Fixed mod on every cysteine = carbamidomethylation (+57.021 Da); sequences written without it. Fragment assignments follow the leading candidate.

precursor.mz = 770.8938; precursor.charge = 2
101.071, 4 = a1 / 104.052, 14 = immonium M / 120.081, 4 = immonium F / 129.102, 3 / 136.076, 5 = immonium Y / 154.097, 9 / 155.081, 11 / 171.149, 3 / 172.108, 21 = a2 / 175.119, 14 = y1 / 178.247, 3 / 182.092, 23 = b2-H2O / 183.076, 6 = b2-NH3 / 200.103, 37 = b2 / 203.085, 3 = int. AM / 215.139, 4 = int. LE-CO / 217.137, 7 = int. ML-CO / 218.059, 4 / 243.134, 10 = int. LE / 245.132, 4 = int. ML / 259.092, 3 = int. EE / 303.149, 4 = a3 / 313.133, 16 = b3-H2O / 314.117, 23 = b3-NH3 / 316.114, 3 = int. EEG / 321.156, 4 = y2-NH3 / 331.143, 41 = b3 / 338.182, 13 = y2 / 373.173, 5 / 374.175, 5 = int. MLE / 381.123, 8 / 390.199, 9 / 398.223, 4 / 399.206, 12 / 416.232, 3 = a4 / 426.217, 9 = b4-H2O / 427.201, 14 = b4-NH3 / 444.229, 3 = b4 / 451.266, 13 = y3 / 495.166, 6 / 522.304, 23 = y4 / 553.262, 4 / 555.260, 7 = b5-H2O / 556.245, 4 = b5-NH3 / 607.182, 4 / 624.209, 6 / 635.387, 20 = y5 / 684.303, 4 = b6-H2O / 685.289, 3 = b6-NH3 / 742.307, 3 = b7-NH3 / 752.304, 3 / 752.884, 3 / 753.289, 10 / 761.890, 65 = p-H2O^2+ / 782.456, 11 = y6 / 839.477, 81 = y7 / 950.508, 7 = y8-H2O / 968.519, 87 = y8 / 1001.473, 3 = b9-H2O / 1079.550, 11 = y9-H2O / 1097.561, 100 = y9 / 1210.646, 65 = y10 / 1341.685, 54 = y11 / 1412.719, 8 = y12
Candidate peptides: {"QAMLEEGFLALYR": "near certain, 99%"}
PTMs: none | Formula: C70H109N17O20S | Theoretical neutral mass: 1539.7755 Da | Mass error: -1.6 ppm | Backbone bonds with an ion: 12 of 12 | Source protein: Protein translocase subunit SecA (secA, A0A0T7APW0) | Location: 370-382 | Order not fixed by the main ion series: none

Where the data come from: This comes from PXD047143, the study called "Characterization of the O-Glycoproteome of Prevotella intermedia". The sample was obtained from Prevotella intermedia ATCC 25611 = DSM 20706. Recorded for this sample: strain: ATCC 25611. Protein digestion was performed with trypsin. Acquired on Orbitrap Fusion Lumos.